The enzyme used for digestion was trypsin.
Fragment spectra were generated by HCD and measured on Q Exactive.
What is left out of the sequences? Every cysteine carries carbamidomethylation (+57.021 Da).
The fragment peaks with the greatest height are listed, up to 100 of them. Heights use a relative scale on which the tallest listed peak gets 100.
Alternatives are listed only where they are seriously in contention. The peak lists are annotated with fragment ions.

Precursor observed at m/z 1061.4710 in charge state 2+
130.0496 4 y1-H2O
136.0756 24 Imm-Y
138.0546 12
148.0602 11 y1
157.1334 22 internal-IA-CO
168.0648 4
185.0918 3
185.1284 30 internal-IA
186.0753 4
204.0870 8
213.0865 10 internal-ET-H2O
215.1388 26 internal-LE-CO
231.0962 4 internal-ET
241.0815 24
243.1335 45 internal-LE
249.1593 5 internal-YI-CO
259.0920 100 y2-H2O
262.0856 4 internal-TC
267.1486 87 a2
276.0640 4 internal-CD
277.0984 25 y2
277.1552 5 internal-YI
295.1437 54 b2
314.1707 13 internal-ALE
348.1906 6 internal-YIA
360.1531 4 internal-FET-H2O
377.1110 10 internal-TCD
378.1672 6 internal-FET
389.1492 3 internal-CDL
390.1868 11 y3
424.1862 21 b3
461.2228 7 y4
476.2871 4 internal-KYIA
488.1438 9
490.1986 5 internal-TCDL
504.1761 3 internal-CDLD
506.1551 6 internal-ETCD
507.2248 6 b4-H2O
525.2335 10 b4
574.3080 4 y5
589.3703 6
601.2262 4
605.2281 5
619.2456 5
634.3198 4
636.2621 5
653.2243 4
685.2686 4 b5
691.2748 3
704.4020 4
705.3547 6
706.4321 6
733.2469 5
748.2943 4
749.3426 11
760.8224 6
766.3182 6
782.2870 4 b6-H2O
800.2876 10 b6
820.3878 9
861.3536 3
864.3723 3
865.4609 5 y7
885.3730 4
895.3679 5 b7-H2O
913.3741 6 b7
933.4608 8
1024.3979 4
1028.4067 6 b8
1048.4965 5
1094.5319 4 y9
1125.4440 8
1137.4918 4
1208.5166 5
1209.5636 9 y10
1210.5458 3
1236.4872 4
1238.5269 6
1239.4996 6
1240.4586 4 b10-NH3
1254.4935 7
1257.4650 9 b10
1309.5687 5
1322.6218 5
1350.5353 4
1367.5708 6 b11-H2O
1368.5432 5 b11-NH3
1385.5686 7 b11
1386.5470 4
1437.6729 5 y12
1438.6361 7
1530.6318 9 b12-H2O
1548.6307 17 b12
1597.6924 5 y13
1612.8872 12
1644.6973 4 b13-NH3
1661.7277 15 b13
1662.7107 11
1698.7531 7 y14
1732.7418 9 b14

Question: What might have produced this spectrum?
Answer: FFETCDLDNDKYIALEE
Posterior probability: 0.99

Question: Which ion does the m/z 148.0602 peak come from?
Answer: mz=148.0602; ion=y1; description=the last residue (E), charge 1+

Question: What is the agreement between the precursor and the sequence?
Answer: The m/z should be 1061.4697 in theory, so the error is +1.2 ppm.

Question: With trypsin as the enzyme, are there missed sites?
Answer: 1 (after K11).

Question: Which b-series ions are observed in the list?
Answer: b2, b3, b4, b5, b6, b7, b8, b10, b11, b12, b13 and b14.